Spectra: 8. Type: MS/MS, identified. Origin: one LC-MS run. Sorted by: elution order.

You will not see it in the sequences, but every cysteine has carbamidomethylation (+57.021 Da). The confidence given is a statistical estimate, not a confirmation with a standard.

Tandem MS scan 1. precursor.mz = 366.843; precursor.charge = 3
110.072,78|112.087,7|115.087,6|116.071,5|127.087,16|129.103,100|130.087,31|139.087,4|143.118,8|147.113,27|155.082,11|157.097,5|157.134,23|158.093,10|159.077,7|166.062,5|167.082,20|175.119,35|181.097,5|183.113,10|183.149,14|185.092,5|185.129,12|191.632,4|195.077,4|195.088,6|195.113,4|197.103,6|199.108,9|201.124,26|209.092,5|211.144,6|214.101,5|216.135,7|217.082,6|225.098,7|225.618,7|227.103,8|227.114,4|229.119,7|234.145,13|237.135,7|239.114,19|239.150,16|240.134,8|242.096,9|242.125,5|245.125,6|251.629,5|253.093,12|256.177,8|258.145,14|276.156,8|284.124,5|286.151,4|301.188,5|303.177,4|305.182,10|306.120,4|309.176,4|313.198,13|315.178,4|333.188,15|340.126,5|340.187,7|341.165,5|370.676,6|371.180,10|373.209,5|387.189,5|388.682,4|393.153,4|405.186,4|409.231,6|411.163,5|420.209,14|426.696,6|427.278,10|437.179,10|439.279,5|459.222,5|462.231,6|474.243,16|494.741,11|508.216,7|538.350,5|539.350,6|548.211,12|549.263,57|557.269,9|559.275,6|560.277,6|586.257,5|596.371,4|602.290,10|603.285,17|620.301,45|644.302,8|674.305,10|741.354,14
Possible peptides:
#1 QMVHEGNQR: very strong
Elemental formula: C43H71N17O15S
Organism: Mus musculus
Assignments: y1 175.119; y2 303.177; y4 474.243; y5 603.285; y6++ 370.676; y7++ 420.209; y1-NH3 158.093; y2-NH3 286.151; y5-NH3 586.257; b2-H2O 242.096; b3-H2O 341.165; Imm-H 110.072; Imm-R-NH3 112.087

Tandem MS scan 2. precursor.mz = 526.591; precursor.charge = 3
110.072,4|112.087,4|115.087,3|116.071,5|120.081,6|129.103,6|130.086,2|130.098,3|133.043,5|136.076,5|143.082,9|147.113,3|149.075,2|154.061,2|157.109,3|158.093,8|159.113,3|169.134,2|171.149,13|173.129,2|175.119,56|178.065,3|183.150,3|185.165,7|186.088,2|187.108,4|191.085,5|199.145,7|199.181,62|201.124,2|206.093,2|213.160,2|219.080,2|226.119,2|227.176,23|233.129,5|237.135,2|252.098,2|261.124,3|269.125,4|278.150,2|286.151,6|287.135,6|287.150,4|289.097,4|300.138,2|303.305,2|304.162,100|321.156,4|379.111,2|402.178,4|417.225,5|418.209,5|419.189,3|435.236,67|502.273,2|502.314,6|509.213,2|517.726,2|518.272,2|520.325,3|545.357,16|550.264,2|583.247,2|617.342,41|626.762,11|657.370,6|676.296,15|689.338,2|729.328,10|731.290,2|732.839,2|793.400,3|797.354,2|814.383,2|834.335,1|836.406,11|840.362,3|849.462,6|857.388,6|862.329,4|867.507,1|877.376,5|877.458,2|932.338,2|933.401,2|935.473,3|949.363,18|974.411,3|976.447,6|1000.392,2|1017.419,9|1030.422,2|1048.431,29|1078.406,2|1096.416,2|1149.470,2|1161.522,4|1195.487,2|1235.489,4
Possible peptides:
#1 LLVSMCQGNRDER: very strong
Elemental formula: C62H108N22O22S2
Organism: Mus musculus
Assignments: y1 175.119; y2 304.162; y3 419.189; y5 689.338; y8++ 517.726; y9++ 583.247; y10++ 626.762; y11++ 676.296; y12++ 732.839; b2 227.176; y1-H2O 157.109; y1-NH3 158.093; y2-H2O 286.151; y2-NH3 287.135; y6-NH3 729.328; y7-NH3 857.388; y8-NH3 1017.419; y8-NH3++ 509.213; y10-NH3 1235.489; a2 199.181; int(VS-CO) 159.113; int(LV-CO) 185.165; int(QG) 186.088; int(VS) 187.108; int(SM-CO) 191.085; int(LV) 213.160; int(SM) 219.080; int(CQ) 289.097; int(SMC) 379.111; Imm-R-NH3 112.087; Imm-C(cam) 133.043

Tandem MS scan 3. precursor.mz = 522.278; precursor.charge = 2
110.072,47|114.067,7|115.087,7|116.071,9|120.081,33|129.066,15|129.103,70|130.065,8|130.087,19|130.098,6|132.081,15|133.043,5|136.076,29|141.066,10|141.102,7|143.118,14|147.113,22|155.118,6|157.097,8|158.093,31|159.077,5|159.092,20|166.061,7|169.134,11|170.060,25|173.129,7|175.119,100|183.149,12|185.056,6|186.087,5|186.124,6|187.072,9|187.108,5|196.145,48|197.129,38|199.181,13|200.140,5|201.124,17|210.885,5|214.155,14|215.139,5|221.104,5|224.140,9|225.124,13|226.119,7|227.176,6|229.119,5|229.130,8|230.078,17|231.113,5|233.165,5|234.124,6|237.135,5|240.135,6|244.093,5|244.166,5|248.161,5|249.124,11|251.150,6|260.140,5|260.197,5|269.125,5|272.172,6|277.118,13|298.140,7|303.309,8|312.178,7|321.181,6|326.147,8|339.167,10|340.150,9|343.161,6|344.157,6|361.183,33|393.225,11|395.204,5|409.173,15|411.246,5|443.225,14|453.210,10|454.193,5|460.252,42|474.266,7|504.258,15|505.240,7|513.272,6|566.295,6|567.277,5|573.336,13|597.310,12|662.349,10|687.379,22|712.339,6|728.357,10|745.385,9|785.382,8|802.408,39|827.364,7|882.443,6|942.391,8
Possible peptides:
#1 QLDNIVGER: very strong
Elemental formula: C43H74N14O16
Organism: Homo sapiens
Assignments: y1 175.119; y3 361.183; y4 460.252; y5 573.336; y6 687.379; y7 802.408; y1-NH3 158.093; y3-NH3 344.157; y4-NH3 443.225; y7-NH3 785.382; b2-H2O 224.140; b2-NH3 225.124; b3-H2O 339.167; b3-NH3 340.150; b4-H2O 453.210; b4-NH3 454.193; b5-H2O 566.295; b5-NH3 567.277; a2 214.155; parent-H2O++ 513.272; int(LDN) 343.161

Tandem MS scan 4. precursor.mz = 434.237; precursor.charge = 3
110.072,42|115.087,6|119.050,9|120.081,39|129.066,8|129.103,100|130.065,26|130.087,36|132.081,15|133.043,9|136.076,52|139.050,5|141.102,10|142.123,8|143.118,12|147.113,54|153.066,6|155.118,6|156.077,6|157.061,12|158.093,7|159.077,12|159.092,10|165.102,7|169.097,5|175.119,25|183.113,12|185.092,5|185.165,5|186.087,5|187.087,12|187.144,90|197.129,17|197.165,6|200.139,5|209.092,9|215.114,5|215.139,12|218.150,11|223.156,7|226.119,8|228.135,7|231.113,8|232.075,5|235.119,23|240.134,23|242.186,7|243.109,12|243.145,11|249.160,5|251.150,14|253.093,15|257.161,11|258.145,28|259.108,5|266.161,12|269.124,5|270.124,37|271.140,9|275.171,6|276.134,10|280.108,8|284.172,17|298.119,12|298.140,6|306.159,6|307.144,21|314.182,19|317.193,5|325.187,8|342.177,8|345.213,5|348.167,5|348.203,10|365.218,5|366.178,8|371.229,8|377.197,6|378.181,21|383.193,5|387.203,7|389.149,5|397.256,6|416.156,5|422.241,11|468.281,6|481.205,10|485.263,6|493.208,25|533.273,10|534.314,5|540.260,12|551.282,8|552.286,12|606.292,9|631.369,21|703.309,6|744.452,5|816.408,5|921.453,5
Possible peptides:
#1 LKEPLNLDACK: very strong
Elemental formula: C56H97N15O18S
Organism: Mus musculus
Assignments: y1 147.113; y2 307.144; y3 378.181; y4 493.208; y5 606.292; b2 242.186; b3 371.229; b4 468.281; y1-H2O 129.103; y1-NH3 130.087; y6-NH3 703.309; Imm-C(cam) 133.043

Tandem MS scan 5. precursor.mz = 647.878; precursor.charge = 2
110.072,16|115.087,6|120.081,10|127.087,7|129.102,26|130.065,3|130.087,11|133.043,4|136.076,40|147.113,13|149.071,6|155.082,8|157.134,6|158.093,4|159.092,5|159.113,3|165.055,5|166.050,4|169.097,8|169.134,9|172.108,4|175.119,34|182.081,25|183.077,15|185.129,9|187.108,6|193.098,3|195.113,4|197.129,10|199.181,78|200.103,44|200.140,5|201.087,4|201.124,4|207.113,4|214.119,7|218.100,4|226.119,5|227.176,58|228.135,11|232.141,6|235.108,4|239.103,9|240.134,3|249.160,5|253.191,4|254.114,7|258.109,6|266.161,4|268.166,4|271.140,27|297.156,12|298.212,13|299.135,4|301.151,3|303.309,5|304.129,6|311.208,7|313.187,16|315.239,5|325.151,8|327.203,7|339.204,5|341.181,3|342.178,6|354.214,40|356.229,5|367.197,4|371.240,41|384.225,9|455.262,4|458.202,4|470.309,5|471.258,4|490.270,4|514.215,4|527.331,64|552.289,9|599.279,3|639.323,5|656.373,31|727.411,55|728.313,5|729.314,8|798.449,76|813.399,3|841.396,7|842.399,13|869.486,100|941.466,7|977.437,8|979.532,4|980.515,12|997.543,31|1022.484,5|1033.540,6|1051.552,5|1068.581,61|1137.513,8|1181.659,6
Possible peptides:
#1 ILAQAAAEGVPVR: very strong
Elemental formula: C57H99N17O17
Organism: Mus musculus
Assignments: y1 175.119; y3 371.240; y4 470.309; y5 527.331; y6 656.373; y7 727.411; y8 798.449; y9 869.486; y10 997.543; y11 1068.581; y12 1181.659; b2 227.176; b3 298.212; y1-NH3 158.093; y3-NH3 354.214; y10-H2O 979.532; y10-NH3 980.515; y10-H2O++ 490.270; y11-NH3 1051.552; a2 199.181; int(LA-CO) 157.134; int(VP-CO) 169.134; int(AQ-CO) 172.108; int(AE-H2O) 183.077; int(LA) 185.129; int(VP) 197.129; int(AQ) 200.103; int(AE) 201.087; int(AAA) 214.119; int(AEG) 258.109; int(AQA) 271.140; int(LAQ) 313.187; int(AQAA) 342.178; int(LAQA) 384.225

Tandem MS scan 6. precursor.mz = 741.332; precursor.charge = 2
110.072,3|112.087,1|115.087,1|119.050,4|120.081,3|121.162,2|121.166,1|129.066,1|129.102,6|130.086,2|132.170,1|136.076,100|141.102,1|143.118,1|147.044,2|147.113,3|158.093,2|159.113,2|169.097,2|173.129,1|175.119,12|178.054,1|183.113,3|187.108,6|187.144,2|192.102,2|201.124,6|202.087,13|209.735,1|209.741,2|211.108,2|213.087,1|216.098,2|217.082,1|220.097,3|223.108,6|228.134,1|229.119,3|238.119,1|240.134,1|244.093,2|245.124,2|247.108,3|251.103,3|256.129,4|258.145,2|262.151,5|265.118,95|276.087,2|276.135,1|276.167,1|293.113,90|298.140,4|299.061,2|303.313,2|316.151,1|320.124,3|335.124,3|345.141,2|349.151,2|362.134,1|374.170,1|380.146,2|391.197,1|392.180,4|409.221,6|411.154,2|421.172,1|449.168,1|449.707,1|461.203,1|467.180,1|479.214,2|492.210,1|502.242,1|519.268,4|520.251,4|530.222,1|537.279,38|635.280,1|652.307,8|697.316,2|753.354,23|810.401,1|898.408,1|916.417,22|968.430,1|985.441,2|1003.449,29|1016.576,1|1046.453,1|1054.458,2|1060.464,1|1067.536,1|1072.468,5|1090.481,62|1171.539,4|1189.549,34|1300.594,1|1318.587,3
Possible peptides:
#1 YEVSSYTDQFSR: very strong
Elemental formula: C65H92N16O24
Organism: Mus musculus
Assignments: y1 175.119; y2 262.151; y3 409.221; y4 537.279; y5 652.307; y6 753.354; y7 916.417; y8 1003.449; y9 1090.481; y10 1189.549; y11 1318.587; b2 293.113; b3 392.180; b4 479.214; y1-NH3 158.093; y2-NH3 245.124; y4-H2O 519.268; y4-NH3 520.251; y5-NH3 635.280; y7-H2O 898.408; y7-H2O++ 449.707; y8-H2O 985.441; y9-H2O 1072.468; y10-H2O 1171.539; y11-H2O 1300.594; b3-H2O 374.170; b4-H2O 461.203; a2 265.118; int(VS-CO) 159.113; int(VS-H2O) 169.097; int(VS) 187.108; int(EV-CO) 201.124; int(EV-H2O) 211.108; int(DQ-CO) 216.098; int(TD) 217.082; int(SY-CO) 223.108; int(EV) 229.119; int(DQ) 244.093; int(SY) 251.103; int(QF) 276.135; int(EVS-H2O) 298.140; int(EVS) 316.151; int(TDQ) 345.141; int(YTD-H2O) 362.134; int(YTD) 380.146; int(SYTD) 467.180; int(TDQF) 492.210; Imm-R-NH3 112.087; Imm-F 120.081; Imm-Y 136.076

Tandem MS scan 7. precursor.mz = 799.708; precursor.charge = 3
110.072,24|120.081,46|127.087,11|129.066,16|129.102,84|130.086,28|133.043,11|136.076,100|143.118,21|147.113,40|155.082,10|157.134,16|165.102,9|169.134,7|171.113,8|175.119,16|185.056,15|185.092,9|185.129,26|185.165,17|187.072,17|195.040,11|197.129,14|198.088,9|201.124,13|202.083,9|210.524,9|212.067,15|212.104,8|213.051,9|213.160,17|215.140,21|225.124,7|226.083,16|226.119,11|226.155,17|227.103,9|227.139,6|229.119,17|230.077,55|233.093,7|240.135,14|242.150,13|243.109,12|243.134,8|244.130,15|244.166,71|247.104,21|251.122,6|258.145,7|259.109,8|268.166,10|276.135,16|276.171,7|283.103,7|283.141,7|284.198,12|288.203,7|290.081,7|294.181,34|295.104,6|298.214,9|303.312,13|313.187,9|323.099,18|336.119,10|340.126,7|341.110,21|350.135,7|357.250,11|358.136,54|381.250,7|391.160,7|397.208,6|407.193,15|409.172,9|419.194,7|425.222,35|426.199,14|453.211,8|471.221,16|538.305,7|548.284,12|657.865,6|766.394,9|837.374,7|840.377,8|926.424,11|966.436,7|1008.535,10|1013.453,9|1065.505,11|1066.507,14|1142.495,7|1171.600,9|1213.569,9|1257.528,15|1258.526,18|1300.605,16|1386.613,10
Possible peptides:
#1 DNQLALVEEKDESCNNIMFK: very strong
Elemental formula: C100H161N27O37S2
Organism: Mus musculus
Assignments: y1 147.113; y2 294.181; y3 425.222; y4 538.305; y6 766.394; y7 926.424; y8 1013.453; y9 1142.495; y10 1257.528; b2 230.077; b3 358.136; b4 471.221; y1-H2O 129.102; y1-NH3 130.086; y2-H2O 276.171; b2-H2O 212.067; b2-NH3 213.051; b3-H2O 340.126; b3-NH3 341.110; b4-H2O 453.211; a2 202.083; int(ALV) 284.198; int(LAL) 298.214; int(QLA) 313.187; Imm-F 120.081; Imm-C(cam) 133.043; y10 13C 1258.526

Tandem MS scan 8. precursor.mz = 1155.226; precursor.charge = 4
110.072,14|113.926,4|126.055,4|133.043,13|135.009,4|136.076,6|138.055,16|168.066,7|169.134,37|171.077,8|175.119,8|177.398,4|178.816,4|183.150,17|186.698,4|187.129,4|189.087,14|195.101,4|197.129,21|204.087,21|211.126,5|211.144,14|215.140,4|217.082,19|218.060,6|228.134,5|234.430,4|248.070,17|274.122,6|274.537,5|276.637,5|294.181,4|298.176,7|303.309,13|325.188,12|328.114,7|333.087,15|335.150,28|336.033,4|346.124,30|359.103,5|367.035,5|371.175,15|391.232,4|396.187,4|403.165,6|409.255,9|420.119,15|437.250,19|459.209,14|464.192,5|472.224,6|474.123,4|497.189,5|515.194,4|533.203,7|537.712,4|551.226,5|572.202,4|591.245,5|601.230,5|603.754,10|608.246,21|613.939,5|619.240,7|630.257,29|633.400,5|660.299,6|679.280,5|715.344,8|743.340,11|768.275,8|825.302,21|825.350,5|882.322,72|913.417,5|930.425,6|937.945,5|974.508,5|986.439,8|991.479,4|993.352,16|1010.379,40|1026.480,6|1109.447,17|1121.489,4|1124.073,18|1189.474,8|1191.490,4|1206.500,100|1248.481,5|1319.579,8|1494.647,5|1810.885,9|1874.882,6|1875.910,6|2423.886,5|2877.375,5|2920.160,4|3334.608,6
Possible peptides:
#1 SEELCPLTCPPNSHYEQCSYGCPLSCGDLPVQGGCGSECR: strong
Elemental formula: C186H285N55O69S7
Organism: Mus musculus
Assignments: y1 175.119; y2 335.150; y3 464.192; y4 551.226; y5 608.246; y6 768.275; y7 825.302; y8 882.322; y9 1010.379; y10 1109.447; y11 1206.500; y11++ 603.754; y12 1319.579; y12++ 660.299; b2 217.082; b3 346.124; b4 459.209; b5 619.240; b8 930.425; y9-NH3 993.352; y11-NH3 1189.474; b3-H2O 328.114; b5-H2O 601.230; a2 189.087; a5 591.245; int(PV-CO) 169.134; int(PL-CO) 183.150; int(PV) 197.129; int(PL) 211.144; int(LT) 215.140; int(GC) 218.060; int(VQ) 228.134; int(CS) 248.070; int(LC) 274.122; int(PLS) 298.176; int(PVQ) 325.188; int(CGD) 333.087; int(LCP) 371.175; int(PPNS) 396.187; int(ELC) 403.165; int(SCGD) 420.119; int(CPLT) 472.224; int(PLSCGD) 630.257; Imm-H 110.072; Imm-C(cam) 133.043; Imm-Y 136.076

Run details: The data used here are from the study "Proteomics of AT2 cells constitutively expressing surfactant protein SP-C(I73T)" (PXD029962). Sample species: Mus musculus. The enzyme used for digestion was trypsin. The fragmentation method was HCD, and the measurements were made on Q Exactive HF.